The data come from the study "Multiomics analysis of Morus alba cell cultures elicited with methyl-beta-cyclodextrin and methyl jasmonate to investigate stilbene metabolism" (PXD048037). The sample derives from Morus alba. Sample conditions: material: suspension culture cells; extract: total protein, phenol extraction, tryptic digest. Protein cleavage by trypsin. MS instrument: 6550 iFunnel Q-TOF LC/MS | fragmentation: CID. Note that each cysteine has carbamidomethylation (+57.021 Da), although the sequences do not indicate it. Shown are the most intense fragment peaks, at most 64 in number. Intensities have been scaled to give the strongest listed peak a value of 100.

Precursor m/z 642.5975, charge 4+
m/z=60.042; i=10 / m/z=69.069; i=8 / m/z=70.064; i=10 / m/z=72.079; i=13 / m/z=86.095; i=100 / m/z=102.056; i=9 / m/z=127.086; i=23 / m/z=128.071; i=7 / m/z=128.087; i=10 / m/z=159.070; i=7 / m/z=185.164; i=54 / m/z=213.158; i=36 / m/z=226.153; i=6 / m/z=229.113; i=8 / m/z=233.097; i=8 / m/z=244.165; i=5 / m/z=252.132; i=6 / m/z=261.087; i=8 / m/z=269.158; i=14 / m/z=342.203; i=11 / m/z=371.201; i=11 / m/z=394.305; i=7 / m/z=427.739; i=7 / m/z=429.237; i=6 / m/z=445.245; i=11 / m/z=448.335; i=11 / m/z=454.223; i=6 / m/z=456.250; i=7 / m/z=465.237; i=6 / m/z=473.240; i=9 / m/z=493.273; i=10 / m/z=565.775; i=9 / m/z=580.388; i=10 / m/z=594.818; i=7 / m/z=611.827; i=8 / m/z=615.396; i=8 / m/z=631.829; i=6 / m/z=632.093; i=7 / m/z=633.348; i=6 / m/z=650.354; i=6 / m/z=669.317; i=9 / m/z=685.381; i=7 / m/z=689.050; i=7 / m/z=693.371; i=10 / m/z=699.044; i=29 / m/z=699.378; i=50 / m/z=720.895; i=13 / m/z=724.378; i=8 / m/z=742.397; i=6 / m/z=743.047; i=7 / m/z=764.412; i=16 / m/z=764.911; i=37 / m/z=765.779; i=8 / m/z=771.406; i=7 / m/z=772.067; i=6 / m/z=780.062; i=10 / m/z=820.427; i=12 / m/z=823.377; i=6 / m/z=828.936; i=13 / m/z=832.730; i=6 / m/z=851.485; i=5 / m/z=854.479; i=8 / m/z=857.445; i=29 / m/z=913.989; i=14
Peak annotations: 244.17 is y2+, 493.27 is y8++, 685.38 is y12++, 720.90 is y13++, 764.41 is y14++, 828.94 is y15++, 857.45 is y16++, 913.99 is y17++, 699.04 is y19+++, 213.16 is b2+, 342.20 is b3+, 473.24 is b4+, 371.20 is b6++, 854.48 is b7+, 427.74 is b7++, 456.25 is b8++, 226.15 is y2-H2O+, 820.43 is y15-NH3++, 724.38 is b6-NH3+, 185.16 is a2+, 445.25 is a4+, 269.16 is internal PK(carb), 70.06 is P immonium, 72.08 is V immonium, 86.10 is L/I immonium, 102.06 is E immonium, 699.38 is y19+++ 13C
Putative peptide: IVEMPK(carb)LGESAAIEALKEWGQPK
Estimated confidence: 0.45
Other possibilities: LVEMPK(carb)LGESAAIEAIKEWGQPK [0.45]
I/L variants: identical fragment masses.